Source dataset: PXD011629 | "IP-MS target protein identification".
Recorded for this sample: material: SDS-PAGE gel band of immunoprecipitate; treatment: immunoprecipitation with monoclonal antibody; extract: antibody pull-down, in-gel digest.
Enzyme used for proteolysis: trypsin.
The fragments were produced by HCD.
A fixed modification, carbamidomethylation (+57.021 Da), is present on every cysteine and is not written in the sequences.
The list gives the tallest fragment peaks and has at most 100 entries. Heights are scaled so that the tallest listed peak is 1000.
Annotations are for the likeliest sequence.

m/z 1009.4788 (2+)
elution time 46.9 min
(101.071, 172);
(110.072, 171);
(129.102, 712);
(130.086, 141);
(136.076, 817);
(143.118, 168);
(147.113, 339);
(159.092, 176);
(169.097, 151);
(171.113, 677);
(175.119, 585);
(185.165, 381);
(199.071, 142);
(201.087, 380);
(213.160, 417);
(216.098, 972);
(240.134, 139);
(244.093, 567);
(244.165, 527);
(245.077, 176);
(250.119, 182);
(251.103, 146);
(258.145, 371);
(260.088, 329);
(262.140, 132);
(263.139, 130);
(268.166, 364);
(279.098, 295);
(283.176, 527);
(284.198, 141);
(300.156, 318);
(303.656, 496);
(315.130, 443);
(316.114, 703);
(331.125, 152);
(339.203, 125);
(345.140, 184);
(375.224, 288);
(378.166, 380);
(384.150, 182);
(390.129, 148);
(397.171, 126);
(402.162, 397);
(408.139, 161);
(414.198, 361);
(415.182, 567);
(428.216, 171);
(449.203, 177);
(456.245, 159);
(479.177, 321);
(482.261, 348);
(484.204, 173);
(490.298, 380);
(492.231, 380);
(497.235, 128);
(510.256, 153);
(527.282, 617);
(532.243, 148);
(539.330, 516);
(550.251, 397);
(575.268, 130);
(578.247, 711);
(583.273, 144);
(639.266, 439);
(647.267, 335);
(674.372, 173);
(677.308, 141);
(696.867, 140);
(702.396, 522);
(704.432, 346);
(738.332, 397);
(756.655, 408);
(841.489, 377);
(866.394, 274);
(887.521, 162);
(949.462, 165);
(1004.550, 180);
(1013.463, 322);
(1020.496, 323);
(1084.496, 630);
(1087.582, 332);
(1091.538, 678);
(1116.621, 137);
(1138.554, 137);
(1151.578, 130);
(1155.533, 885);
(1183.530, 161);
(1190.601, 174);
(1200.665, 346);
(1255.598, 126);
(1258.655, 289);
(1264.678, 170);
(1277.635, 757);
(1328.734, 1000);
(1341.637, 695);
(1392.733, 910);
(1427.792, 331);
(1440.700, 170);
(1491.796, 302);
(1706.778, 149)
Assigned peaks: y10 = 1155.533, Imm-Y = 136.076, y12-CH4SO = 1277.635, y1-H2O = 129.102, b5 = 578.247, int(AED) = 316.114, y12 = 1341.637, y10-CH4SO = 1091.538, b2 = 171.113, y9 = 1084.496, b4 = 415.182, y5 = 639.266, y6 = 738.332, a5 = 550.251, int(DYV) = 378.166, y4 = 492.231, int(SVA) = 258.145, y1 = 147.113, y9-CH4SO = 1020.496, y8 = 1013.463, int(AEDY) = 479.177, b3 = 300.156, y7 = 866.394, y11-CH4SO = 1190.601, Imm-Q = 101.071, y13 = 1440.700, a2 = 143.118, y8-CH4SO = 949.462, int(EDY) = 408.139, int(EDY-H2O) = 390.129, y1-NH3 = 130.086, b6 = 677.308, int(SVA-H2O) = 240.134, y2 = 262.140, y5-CH4SO = 575.268, b4-H2O = 397.171
Interpretation: VAEDYVSVAAFQVM[Oxidation]TEDK
Confidence in the match: very strong
Chemical formula: C88H136N20O32S
Monoisotopic mass: 2016.9350 Da
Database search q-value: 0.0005
Neutral mass: 2016.943 Da
Stretches of unproven order: V1-A2, S7-V8, T15-E16
Likely interfering peptide: SGDAAIVDM[Oxidation]VPGKPM[Oxidation]CVESFSDYPPLGR/3 at m/z 1009.80, with y1 = 175.119, b3 = 260.088, b4 = 331.125, b5 = 402.162, y5 = 539.330, y6 = 702.396, y10 = 1138.554